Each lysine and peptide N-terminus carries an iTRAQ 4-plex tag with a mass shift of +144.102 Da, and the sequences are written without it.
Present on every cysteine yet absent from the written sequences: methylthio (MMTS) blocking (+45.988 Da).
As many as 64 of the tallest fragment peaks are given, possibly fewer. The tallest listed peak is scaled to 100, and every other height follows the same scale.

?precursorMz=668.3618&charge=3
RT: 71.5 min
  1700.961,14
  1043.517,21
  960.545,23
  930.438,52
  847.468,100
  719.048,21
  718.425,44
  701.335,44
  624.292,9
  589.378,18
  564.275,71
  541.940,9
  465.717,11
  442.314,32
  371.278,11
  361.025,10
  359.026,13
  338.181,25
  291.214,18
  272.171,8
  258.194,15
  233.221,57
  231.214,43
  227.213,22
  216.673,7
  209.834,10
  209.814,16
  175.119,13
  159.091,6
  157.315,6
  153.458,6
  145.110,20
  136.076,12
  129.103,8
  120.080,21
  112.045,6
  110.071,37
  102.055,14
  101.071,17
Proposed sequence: LLAFEELLTQHPEYR, very strong, 99%
Share of listed intensity explained: 67% | Bonds covered: 12 of 14 | Neutral mass: 2002.064 Da | Order not fixed by the main ion series: T9-Q10, P12-E13
Annotated peaks:
ion	m/z
y1 +R	175.119
y2 +Y	338.181
y4 +PE	564.275
y5 +H	701.335
y7 +TQ	930.438
y7^2+	465.717
y8 +L	1043.517
b1 +L	258.194
b2 +L	371.278
b3 +A	442.314
b4 +F	589.378
b5 +E	718.425
b6 +E	847.468
b7 +L	960.545
imm(Q)	101.071
imm(E)	102.055
imm(H)	110.071
imm(F)	120.080
imm(Y)	136.076
cleaved tag	145.110

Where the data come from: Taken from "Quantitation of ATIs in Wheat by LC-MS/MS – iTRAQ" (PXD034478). The study covers Triticum aestivum and Triticum turgidum subsp. durum. Conditions of this sample: material: wholemeal flour (grain); extract: total extractable protein (50% 1-propanol, Tris-HCl, DTT), tryptic peptides; itraq mix: control cultivar (114, 116) and ATI-silenced line (115, 117). Digestion: trypsin. The instrument used was Q Exactive HF.